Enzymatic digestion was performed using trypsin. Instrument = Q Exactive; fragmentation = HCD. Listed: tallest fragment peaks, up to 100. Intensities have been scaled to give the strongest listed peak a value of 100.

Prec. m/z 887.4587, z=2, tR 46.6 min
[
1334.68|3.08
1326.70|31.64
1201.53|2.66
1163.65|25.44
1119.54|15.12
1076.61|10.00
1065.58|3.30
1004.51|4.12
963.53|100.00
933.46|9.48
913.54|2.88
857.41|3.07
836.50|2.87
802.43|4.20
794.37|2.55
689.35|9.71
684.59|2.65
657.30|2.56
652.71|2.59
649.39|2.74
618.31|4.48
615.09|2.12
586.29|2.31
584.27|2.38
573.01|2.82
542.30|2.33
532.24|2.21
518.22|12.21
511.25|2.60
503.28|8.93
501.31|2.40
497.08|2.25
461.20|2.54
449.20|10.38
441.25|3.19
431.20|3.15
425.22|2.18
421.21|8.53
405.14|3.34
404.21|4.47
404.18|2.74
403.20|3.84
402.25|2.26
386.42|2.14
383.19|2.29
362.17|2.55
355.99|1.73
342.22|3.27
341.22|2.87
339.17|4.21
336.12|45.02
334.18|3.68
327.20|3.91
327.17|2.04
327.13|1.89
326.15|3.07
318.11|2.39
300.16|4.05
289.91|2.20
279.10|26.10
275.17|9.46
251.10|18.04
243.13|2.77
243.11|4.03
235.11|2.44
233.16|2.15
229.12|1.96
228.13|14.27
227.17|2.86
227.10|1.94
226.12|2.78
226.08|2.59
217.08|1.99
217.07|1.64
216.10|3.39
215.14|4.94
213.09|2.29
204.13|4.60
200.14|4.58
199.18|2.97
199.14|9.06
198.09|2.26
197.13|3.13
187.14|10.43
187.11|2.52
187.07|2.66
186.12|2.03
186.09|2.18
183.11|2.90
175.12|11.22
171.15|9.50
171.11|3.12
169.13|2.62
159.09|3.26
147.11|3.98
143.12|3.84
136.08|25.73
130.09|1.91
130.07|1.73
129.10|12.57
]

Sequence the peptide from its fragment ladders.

Precursor m/z 887.4587 at 2+ works out to 1772.903 Da neutral mass.

Reading the y ions from the C-terminus, with water plus a proton (19.018) as the start:
y1 147.11: +128.09 = K
y2 204.13: +57.02 = G
y3 275.17: +71.04 = A
y4 404.21: +129.04 = E
y5 503.28: +99.07 = V
y6 618.31: +115.03 = D
y7 689.35: +71.04 = A
y8 802.43: +113.08 = L/I
y10 1004.51: +202.08 = a gap that may be A + M, or T + T (this step gives no order)
y11 1119.54: +115.03 = D
Last y -> MH+ (whole peptide): 654.37 = a stretch that the mass alone does not identify

b ions, from the N-terminus, starting at a proton (1.007):
b2 199.14: +198.13 = perhaps V + V
b3 327.20: +128.06 = Q
b4 441.25: +114.05 = N
b5 542.30: +101.05 = T

b 542.30 plus y 1119.54 differs from the neutral mass plus two protons by 113.08 = L/I

From these steps alone: [198.13 Da]QNTLD[202.08 Da]LADVEAGK. L stands for leucine or isoleucine, which have the same mass.

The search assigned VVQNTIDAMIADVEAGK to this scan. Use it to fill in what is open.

198.13: VV, 198.137 by calculation
202.08: AM, 202.078 by calculation
The whole peptide comes to 1772.898 Da, against 1772.903 measured.

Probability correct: 0.99
Fragment matches:
- 1119.54: y11
- 129.10: y1-H2O
- 689.35: y7
- 171.15: a2
- 275.17: y3
- 199.14: b2
- 503.28: y5
- 204.13: y2
- 618.31: y6
- 404.21: y4
- 802.43: y8
- 1004.51: y10
- 147.11: y1
- 327.20: b3
- 441.25: b4
- 187.11: y2-NH3
- 542.30: b5
- 186.12: y2-H2O
- 130.09: y1-NH3
Likely also present: DYGIYSIPTTYVINR, charge 2, m/z 887.96; its peaks: y1 175.12, b2 279.10, b3 336.12, b4 449.20, y4 501.31, y8 963.53, y9 1076.61, y10 1163.65, y11 1326.70